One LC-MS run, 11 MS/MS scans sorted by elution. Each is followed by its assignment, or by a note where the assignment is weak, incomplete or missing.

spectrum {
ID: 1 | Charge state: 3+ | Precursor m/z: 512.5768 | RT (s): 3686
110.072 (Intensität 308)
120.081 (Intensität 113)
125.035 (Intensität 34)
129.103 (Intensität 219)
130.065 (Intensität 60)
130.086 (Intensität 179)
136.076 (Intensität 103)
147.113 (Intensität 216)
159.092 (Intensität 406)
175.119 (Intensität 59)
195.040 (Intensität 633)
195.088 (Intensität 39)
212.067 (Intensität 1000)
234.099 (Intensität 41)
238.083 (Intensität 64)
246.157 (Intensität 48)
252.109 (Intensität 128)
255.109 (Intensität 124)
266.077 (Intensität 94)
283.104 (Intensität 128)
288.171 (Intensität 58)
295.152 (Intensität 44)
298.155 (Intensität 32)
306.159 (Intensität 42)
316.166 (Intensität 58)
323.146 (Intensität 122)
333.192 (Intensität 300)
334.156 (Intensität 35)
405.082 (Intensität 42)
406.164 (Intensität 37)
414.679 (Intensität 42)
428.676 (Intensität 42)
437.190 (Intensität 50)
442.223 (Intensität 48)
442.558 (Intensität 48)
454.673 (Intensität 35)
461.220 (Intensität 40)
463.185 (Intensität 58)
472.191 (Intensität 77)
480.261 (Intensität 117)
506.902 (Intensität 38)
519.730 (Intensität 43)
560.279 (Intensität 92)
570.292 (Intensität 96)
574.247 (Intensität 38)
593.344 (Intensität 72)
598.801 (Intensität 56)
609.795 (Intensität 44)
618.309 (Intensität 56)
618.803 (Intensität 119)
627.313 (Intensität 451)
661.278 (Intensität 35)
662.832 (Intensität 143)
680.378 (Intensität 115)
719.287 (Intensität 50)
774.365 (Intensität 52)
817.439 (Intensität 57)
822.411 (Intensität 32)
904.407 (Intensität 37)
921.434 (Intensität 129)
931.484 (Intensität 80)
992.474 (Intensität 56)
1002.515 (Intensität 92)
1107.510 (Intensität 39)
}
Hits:
* N[Ammonia-loss]NAGGHANHSLFWK: 0.35
* NN[Ammonia-loss]AGGHANHSLFWK: 0.35
Observed mass: 1534.709 Da
Identified fragments, taking the likeliest candidate:
- 110.072: immonium H
- 120.081: immonium F
- 129.103: y1-H2O+
- 130.086: y1-NH3+
- 147.113: y1+
- 159.092: immonium W
- 195.040: b2-NH3+
- 195.088: internal GH
- 212.067: b2+
- 252.109: internal NH
- 255.109: a3+
- 266.077: b3-NH3+
- 283.104: b3+
- 306.159: internal FW-CO
- 316.166: y2-NH3+
- 323.146: internal HAN
- 333.192: y2+
- 334.156: internal FW
- 428.676: b9++
- 442.223: y12+++
- 442.558: y12+++ iso1
- 463.185: b10-H2O++
- 472.191: b10++
- 480.261: y3+
- 506.902: parent-NH3+++
- 519.730: b11-H2O++
- 570.292: y9++
- 593.344: y4+
- 598.801: y10++
- 618.309: y11-H2O++
- 618.803: y11-NH3++
- 627.313: y11++
- 662.832: y12++
- 680.378: y5+
- 719.287: b8+
- 817.439: y6+
- 931.484: y7+
- 1002.515: y8+

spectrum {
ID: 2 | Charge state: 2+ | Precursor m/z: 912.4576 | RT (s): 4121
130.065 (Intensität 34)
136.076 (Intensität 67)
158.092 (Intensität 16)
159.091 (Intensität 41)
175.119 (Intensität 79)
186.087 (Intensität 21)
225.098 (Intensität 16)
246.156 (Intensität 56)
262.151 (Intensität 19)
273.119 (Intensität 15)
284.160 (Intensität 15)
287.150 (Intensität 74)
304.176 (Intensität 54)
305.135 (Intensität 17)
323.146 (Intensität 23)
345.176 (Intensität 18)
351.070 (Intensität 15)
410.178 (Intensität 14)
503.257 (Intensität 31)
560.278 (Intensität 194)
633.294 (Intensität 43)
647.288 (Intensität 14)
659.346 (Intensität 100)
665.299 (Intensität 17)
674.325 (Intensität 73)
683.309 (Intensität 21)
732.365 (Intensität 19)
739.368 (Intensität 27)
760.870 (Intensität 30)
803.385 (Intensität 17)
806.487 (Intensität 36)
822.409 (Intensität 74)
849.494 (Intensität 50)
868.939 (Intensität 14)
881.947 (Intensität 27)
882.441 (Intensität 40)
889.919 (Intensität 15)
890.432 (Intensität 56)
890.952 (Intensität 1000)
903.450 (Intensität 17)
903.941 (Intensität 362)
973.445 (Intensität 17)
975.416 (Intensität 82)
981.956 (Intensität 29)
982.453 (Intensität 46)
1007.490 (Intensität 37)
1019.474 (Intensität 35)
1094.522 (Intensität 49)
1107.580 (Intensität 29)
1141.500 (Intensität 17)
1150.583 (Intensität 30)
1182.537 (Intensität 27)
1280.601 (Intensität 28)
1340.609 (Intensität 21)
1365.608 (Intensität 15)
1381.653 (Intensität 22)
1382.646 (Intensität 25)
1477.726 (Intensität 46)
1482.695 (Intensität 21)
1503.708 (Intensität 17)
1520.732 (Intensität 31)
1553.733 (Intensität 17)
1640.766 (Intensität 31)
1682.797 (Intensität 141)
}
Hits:
* FRPGTDEGDYQVK[Carbamyl]LR: 0.40
Observed mass: 1822.901 Da
Identified fragments:
- 136.076: immonium Y
- 158.092: y1-NH3+
- 175.119: y1+
- 287.150: b2-NH3+
- 304.176: b2+
- 674.325: b6+
- 683.309: b12++
- 760.870: y13++
- 849.494: y6+
- 903.450: parent-H2O++
- 903.941: parent-NH3++
- 975.416: b9+
- 1150.583: y9+
- 1365.608: b12+
- 1503.708: y13-NH3+
- 1520.732: y13+

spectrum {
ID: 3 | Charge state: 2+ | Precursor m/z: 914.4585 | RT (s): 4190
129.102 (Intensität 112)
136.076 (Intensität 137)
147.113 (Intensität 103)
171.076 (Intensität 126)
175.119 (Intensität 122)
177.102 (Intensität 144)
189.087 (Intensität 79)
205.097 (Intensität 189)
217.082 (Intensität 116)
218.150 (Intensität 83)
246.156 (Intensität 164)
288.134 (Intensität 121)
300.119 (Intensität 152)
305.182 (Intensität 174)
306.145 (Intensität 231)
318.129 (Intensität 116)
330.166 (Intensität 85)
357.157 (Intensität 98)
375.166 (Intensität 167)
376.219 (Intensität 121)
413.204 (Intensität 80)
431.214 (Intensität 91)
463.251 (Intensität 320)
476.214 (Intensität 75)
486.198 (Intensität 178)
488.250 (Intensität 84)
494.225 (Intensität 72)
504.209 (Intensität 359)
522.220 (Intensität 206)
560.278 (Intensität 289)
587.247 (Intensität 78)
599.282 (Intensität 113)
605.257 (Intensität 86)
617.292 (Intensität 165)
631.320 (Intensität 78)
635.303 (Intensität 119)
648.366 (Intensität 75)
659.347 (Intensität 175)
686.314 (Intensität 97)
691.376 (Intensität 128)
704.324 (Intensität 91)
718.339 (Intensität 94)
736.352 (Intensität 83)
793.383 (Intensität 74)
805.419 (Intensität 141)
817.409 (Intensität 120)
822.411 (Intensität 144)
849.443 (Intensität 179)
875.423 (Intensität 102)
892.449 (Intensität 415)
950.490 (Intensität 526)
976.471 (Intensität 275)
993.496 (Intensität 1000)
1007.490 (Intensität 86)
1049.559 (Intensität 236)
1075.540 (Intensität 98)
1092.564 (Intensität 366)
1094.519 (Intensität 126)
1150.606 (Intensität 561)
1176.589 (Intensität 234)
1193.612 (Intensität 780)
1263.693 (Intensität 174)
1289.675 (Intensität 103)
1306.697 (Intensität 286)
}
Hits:
* GFTSEITVTSNGK[Carbamyl]SASAK: 0.90
Calculated monoisotopic mass: 1826.9010 Da
Intensity explained: 66%
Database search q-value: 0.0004
Observed mass: 1826.902 Da
Identified fragments:
- 129.102: y1-H2O+
- 147.113: y1+
- 171.076: internal TS-H2O
- 177.102: a2+
- 189.087: internal TS
- 205.097: b2+
- 217.082: internal SE
- 218.150: y2+
- 288.134: b3-H2O+
- 300.119: internal TSE-H2O
- 305.182: y3+
- 306.145: b3+
- 318.129: internal TSE
- 330.166: internal SEI
- 375.166: b4-H2O+
- 376.219: y4+
- 431.214: internal TSEI
- 463.251: y5+
- 488.250: y10-H2O++
- 494.225: a5+
- 504.209: b5-H2O+
- 522.220: b5+
- 617.292: b6-H2O+
- 635.303: b6+
- 691.376: y7+
- 718.339: b7-H2O+
- 736.352: b7+
- 805.419: y8+
- 817.409: b8-H2O+
- 875.423: y9-NH3+
- 892.449: y9+
- 976.471: y10-NH3+
- 993.496: y10+
- 1075.540: y11-NH3+
- 1092.564: y11+
- 1176.589: y12-NH3+
- 1193.612: y12+
- 1289.675: y13-NH3+
- 1306.697: y13+

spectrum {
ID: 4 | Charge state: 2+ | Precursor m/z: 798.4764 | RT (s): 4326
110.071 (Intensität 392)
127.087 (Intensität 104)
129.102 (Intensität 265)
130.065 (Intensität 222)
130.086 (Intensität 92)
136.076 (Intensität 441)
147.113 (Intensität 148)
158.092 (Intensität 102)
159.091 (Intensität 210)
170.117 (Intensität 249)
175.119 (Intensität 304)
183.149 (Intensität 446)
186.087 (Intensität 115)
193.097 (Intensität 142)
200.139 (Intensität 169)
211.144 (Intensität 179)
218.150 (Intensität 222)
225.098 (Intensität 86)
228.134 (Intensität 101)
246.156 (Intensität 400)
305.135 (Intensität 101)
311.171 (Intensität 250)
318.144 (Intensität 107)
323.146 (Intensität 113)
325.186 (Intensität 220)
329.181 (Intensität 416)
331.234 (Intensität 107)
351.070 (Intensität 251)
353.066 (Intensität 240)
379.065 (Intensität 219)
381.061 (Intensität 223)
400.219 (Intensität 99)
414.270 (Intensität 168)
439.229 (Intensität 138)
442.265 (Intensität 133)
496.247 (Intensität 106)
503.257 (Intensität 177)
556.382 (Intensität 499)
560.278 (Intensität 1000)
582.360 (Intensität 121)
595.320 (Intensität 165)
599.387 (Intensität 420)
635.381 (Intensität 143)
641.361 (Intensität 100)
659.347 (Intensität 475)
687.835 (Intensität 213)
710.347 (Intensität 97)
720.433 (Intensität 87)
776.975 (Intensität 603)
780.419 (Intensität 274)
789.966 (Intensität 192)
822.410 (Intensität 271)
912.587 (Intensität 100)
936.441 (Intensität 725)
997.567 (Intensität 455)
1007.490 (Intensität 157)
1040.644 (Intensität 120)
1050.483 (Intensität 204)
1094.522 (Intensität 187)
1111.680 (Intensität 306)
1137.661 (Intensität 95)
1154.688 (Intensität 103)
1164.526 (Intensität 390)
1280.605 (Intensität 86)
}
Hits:
* ITNLAQLKDPK[Carbamyl]IAK: 0.85
Calculated monoisotopic mass: 1594.9406 Da
Intensity explained: 23%
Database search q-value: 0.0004
Observed mass: 1594.938 Da
Identified fragments:
- 129.102: y1-H2O+
- 130.086: y1-NH3+
- 147.113: y1+
- 200.139: y2-H2O+
- 218.150: y2+
- 311.171: b3-H2O+
- 329.181: b3+
- 331.234: y3+
- 414.270: a4+
- 442.265: b4+
- 582.360: y5-NH3+
- 599.387: y5+
- 641.361: b6+
- 789.966: parent-NH3++
- 997.567: b9+
- 1137.661: y10-NH3+
- 1154.688: y10+

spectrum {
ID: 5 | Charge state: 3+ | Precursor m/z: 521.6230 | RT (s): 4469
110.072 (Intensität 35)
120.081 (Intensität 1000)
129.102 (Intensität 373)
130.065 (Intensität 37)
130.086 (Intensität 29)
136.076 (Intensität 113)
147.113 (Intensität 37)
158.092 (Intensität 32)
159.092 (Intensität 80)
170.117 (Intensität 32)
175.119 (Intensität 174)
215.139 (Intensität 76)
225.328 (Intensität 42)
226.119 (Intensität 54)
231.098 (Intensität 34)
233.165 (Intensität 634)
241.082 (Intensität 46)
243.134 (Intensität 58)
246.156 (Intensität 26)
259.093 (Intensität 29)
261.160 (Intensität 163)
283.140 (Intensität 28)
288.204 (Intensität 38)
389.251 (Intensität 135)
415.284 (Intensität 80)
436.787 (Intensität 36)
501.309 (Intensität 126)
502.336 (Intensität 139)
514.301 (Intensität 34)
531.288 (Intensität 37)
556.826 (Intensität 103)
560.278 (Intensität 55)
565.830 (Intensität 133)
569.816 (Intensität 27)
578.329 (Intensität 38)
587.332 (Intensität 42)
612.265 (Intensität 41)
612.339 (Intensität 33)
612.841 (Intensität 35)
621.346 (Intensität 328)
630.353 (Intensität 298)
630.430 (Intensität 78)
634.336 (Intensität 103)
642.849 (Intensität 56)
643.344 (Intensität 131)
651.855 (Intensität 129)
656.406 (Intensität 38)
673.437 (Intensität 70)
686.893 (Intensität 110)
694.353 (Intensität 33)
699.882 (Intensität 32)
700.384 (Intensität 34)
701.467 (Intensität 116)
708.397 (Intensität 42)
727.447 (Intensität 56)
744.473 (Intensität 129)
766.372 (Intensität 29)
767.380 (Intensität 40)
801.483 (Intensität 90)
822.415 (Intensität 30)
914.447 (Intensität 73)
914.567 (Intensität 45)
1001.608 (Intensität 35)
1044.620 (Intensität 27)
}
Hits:
* FLEEGDKAK[Carbamyl]ITLR: 0.85
Calculated monoisotopic mass: 1561.8464 Da
Intensity explained: 54%
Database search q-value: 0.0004
Observed mass: 1561.847 Da
Identified fragments:
- 120.081: immonium F
- 158.092: y1-NH3+
- 175.119: y1+
- 215.139: internal IT
- 231.098: internal EE-CO
- 233.165: a2+
- 241.082: internal EE-H2O
- 243.134: internal LE
- 259.093: internal EE
- 261.160: b2+
- 288.204: y2+
- 389.251: y3+
- 436.787: y7++
- 502.336: y4+
- 514.301: y9-NH3++
- 578.329: y10-H2O++
- 587.332: y10++
- 642.849: y11-H2O++
- 643.344: y11-NH3++
- 651.855: y11++
- 656.406: y5-NH3+
- 673.437: y5+
- 699.882: y12-NH3++
- 700.384: y12-NH3++ iso1
- 708.397: y12++
- 727.447: y6-NH3+
- 744.473: y6+
- 1044.620: y9+

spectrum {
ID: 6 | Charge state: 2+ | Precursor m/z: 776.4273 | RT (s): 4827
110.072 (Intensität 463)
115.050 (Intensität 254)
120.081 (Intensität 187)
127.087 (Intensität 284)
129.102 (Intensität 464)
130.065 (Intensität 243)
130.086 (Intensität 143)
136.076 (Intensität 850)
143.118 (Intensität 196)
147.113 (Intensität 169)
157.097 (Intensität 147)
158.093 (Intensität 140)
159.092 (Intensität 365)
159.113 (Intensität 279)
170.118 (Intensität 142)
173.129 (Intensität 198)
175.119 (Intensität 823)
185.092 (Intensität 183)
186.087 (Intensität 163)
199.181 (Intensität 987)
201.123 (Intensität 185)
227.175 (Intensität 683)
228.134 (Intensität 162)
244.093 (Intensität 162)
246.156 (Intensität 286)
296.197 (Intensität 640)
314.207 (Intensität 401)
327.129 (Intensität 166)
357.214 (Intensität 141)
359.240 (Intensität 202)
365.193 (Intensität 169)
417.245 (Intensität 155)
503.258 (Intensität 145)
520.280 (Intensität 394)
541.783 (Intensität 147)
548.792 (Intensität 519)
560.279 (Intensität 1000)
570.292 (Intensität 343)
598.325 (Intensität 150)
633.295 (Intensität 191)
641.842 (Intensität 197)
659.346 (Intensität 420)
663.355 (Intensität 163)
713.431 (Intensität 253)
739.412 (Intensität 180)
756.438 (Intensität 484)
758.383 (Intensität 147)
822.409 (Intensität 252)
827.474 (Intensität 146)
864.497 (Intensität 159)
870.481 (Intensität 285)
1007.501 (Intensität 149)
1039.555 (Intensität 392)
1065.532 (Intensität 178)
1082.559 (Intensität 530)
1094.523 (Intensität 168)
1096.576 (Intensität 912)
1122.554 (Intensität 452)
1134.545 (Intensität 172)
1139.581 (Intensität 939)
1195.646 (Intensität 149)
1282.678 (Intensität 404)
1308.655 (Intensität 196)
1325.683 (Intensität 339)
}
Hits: unassigned
Observed mass: 1550.840 Da

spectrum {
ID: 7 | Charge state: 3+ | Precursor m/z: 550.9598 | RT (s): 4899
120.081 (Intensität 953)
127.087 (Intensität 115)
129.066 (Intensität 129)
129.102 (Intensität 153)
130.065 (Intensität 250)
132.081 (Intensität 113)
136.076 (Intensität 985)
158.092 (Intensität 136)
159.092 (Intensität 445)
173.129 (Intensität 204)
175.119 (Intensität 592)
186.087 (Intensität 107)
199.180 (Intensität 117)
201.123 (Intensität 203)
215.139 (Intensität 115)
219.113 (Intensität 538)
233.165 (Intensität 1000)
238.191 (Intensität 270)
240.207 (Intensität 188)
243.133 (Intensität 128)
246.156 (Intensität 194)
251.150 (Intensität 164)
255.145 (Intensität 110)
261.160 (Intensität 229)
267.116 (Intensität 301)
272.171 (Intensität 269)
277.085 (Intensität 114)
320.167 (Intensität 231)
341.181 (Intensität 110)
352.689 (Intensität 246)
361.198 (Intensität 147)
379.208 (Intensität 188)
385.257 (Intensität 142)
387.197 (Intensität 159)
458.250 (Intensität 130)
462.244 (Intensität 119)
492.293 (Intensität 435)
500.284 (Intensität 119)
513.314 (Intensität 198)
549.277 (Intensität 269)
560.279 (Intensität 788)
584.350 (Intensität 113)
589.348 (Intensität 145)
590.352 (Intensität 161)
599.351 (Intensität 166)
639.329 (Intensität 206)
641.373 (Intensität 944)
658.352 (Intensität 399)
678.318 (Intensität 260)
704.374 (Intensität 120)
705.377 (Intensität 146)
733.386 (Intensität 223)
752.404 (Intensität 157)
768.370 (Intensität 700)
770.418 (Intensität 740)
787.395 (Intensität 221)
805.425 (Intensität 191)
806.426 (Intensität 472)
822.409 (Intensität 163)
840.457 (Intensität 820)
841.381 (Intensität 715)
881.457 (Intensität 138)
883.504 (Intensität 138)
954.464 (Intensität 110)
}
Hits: no peptide assigned
Observed mass: 1649.858 Da

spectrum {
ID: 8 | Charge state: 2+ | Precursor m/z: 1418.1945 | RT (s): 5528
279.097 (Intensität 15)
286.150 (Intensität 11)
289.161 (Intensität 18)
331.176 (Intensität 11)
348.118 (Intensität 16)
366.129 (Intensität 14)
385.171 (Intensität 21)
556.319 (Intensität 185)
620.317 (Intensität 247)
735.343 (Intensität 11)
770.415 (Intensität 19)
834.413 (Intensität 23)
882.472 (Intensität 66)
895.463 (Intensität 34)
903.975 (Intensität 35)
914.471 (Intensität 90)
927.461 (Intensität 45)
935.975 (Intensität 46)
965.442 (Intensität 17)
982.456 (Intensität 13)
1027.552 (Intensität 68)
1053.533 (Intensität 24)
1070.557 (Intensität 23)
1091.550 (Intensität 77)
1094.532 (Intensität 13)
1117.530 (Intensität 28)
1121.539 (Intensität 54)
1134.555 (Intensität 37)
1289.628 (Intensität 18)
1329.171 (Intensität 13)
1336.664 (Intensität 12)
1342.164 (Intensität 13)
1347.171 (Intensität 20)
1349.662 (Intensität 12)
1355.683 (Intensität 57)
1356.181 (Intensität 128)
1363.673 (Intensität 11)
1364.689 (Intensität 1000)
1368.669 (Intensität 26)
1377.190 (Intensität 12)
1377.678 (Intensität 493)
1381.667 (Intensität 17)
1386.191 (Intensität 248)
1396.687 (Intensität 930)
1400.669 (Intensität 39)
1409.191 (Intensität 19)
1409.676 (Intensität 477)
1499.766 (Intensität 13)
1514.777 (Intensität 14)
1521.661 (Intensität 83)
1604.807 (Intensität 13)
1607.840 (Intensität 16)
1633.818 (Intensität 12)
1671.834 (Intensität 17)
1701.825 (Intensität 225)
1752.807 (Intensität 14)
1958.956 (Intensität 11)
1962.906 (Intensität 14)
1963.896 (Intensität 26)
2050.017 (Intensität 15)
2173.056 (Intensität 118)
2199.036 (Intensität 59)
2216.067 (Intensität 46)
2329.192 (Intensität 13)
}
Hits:
* VMGFIGGTSDRPAPISDK[Carbamyl]EVDAIM[Oxidation]NR: 0.35
Observed mass: 2834.374 Da
Identified fragments:
- 289.161: y2+
- 556.319: y5-CH4SO+
- 620.317: y5+
- 735.343: y6+
- 770.415: y7-CH4SO+
- 834.413: y7+
- 903.975: y16-CH4SO++
- 927.461: y16-NH3++
- 935.975: y16++
- 965.442: b10+
- 1070.557: y9-CH4SO+
- 1117.530: y9-NH3+
- 1121.539: b11+
- 1134.555: y9+
- 1289.628: b13+
- 1386.191: parent-CH4SO++
- 1409.191: parent-H2O++
- 1409.676: parent-NH3++
- 1499.766: b15+
- 1701.825: b17+
- 2199.036: b21-NH3+
- 2216.067: b21+

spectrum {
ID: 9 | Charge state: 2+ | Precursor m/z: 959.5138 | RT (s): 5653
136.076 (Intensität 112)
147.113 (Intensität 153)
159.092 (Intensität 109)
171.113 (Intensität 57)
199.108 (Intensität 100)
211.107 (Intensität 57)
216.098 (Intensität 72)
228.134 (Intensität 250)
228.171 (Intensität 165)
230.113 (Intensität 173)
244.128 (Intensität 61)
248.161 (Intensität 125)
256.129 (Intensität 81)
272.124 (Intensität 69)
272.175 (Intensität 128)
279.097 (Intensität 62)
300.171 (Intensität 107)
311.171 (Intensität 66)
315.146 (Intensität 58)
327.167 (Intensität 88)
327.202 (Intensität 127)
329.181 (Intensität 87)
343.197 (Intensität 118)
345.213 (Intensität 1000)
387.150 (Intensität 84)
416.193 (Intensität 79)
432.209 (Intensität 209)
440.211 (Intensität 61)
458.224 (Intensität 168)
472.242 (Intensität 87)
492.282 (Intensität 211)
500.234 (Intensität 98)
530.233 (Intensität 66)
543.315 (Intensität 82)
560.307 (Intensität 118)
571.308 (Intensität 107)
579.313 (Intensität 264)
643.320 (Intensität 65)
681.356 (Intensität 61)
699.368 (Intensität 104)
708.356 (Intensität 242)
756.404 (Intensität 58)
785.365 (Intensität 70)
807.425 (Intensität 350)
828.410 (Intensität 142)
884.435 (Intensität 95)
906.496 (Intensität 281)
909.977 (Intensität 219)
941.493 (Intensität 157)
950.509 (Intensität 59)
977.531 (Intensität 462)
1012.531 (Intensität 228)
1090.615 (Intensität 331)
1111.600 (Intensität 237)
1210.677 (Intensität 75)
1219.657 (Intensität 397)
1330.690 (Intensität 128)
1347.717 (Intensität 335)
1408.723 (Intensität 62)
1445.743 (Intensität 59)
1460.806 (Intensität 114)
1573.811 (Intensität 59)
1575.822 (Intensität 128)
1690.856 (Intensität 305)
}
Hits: no reliable match
Observed mass: 1917.013 Da

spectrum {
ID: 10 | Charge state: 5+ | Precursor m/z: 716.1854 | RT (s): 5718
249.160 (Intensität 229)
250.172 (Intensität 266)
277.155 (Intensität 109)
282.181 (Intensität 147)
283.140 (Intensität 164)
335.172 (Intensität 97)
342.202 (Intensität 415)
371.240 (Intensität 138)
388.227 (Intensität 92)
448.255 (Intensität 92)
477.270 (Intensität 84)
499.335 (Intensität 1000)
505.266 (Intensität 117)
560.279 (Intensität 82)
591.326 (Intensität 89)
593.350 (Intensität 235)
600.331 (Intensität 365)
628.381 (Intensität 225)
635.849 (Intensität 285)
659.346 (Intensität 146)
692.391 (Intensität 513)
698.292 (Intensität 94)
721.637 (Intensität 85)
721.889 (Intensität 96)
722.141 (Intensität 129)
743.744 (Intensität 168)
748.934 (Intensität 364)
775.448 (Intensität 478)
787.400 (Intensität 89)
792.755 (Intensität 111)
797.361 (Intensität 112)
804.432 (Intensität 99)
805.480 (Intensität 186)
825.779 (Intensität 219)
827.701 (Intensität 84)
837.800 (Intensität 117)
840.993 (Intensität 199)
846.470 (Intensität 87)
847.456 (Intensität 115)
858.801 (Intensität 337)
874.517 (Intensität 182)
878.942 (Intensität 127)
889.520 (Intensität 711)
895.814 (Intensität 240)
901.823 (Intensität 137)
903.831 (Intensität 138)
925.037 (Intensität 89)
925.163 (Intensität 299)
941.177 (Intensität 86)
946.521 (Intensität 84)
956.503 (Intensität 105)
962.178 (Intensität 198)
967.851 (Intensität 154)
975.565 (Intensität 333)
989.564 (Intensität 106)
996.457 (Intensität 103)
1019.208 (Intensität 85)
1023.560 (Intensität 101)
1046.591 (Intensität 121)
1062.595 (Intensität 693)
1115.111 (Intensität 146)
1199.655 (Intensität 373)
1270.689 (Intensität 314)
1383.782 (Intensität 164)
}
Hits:
* VELYK[Carbamyl]QAQVVMHDQAPALIIAHSTVYEPVRK: 0.40
Observed mass: 3575.891 Da
Identified fragments:
- 250.172: y4++
- 282.181: internal PAL
- 342.202: b3+
- 448.255: internal LYK[Carbamyl]
- 477.270: a4+
- 499.335: y4+
- 505.266: b4+
- 628.381: y5+
- 659.346: b5-NH3+
- 787.400: b6-NH3+
- 792.755: y21+++
- 804.432: b6+
- 825.779: y22+++
- 858.801: y23+++
- 925.163: y25+++
- 967.851: y26+++

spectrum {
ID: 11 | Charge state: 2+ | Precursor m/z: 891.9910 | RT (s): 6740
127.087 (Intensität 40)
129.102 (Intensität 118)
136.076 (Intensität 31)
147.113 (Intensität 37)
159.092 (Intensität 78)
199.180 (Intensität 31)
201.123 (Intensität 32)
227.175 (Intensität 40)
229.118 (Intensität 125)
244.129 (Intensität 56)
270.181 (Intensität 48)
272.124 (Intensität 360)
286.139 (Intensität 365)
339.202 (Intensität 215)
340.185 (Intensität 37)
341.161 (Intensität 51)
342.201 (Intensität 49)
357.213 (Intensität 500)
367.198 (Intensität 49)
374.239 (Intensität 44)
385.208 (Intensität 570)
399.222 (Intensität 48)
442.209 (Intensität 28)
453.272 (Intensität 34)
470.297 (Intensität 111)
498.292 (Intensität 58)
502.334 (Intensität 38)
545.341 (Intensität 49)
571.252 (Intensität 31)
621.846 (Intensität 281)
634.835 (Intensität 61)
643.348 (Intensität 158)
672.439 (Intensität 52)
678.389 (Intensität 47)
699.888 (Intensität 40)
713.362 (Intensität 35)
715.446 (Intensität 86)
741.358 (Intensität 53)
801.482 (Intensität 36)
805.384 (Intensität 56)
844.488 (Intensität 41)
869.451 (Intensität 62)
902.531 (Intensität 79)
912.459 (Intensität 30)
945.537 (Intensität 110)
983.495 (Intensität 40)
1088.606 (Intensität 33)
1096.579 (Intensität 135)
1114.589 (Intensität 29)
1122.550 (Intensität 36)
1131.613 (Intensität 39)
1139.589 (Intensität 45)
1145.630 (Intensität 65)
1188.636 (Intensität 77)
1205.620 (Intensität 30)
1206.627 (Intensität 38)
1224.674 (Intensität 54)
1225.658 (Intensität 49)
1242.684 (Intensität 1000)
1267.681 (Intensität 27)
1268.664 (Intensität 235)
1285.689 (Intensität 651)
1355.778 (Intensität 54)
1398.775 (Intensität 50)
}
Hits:
* LDGVIPGWTEGLK[Carbamyl]NIK: 0.90
Calculated monoisotopic mass: 1781.9676 Da
Intensity explained: 59%
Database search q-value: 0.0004
Observed mass: 1781.967 Da
Identified fragments:
- 129.102: y1-H2O+
- 147.113: y1+
- 159.092: immonium W
- 201.123: a2+
- 229.118: b2+
- 270.181: internal GVI
- 272.124: internal DGV
- 286.139: b3+
- 341.161: internal PGW
- 357.213: y3-NH3+
- 367.198: b4-H2O+
- 374.239: y3+
- 385.208: b4+
- 442.209: internal PGWT
- 470.297: a5+
- 498.292: b5+
- 545.341: y4+
- 571.252: internal PGWTE
- 634.835: y11-NH3++
- 643.348: y11++
- 699.888: y12++
- 715.446: y6+
- 844.488: y7+
- 945.537: y8+
- 1114.589: y9-NH3+
- 1131.613: y9+
- 1188.636: y10+
- 1267.681: y11-H2O+
- 1268.664: y11-NH3+
- 1285.689: y11+
- 1398.775: y12+

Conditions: The protease used was trypsin. Fragmentation by HCD; spectra measured on Q Exactive HF.